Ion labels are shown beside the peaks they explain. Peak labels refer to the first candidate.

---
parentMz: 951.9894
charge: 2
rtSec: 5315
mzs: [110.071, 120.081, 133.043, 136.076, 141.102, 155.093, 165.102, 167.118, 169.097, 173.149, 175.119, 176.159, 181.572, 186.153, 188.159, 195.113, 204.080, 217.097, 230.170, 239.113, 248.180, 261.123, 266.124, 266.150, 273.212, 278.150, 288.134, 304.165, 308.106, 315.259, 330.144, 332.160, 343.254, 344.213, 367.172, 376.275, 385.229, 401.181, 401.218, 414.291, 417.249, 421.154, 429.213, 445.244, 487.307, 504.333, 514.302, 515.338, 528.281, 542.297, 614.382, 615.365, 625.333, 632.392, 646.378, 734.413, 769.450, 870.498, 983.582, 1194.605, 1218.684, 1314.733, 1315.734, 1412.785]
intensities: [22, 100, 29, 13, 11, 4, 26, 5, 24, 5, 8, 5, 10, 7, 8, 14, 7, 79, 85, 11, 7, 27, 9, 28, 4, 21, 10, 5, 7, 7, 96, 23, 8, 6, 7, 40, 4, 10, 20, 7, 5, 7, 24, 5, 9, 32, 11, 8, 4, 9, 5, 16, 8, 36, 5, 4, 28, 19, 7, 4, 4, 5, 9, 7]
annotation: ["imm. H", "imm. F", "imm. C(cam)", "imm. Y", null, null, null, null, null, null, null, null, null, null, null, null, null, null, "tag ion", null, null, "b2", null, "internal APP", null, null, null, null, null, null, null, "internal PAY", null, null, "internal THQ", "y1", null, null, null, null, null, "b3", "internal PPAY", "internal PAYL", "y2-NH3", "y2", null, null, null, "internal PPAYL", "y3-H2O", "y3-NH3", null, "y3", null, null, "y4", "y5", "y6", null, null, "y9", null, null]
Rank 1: [Acetyl]-AFC[Carbamidomethyl]APPAYLTHQQK[TMT6plex] 99%
Mods: acetylation on the N-terminus, carbamidomethylation on C3 and a TMT 6/10/11-plex tag on K14
Molecular formula: C84[13C]4H132N21[15N]O23S
Intensity explained: 53%
Bond coverage: 9 of 13
Protein match: NADH dehydrogenase [ubiquinone] 1 beta subcomplex subunit 9 (Ndufb9, Q9CQJ8)
Location: 2-15

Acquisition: Sampled organism(s): Mus musculus. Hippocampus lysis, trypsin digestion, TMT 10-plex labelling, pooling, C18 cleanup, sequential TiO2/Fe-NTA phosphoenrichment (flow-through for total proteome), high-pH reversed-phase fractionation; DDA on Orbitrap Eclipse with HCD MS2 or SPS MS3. Sample details: strain: C57BL/6J background; material: hippocampus; time: postnatal day 20; extract: total proteome (phospho-enrichment flow-through), high-pH reversed-phase fraction; tmt mix: 5 control and 5 Ndr1/2 double knockout hippocampi; fraction: high-pH fraction 4. The enzyme used for digestion was trypsin. Mass spectrometer Orbitrap Eclipse, fragmentation HCD.